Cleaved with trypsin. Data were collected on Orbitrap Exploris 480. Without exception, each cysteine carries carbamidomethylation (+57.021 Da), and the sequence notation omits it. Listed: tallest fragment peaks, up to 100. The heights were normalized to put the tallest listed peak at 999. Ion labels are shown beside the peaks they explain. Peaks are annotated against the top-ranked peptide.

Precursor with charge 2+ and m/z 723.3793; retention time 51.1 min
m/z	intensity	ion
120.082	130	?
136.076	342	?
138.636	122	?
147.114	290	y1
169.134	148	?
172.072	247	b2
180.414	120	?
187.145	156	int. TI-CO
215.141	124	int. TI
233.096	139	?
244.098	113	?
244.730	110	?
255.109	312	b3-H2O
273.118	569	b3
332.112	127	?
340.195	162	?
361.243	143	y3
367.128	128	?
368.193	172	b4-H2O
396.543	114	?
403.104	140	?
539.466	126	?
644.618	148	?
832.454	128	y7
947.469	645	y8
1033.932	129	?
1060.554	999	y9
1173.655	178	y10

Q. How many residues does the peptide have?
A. Peptide length = 13 residues.

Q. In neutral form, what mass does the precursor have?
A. That works out to 1444.744 Da: (m/z − 1.00728) × 2.

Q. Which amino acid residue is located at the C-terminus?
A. That is lysine (K).

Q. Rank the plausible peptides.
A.
1) GNTILDEDQVTLK (confidence 0.99)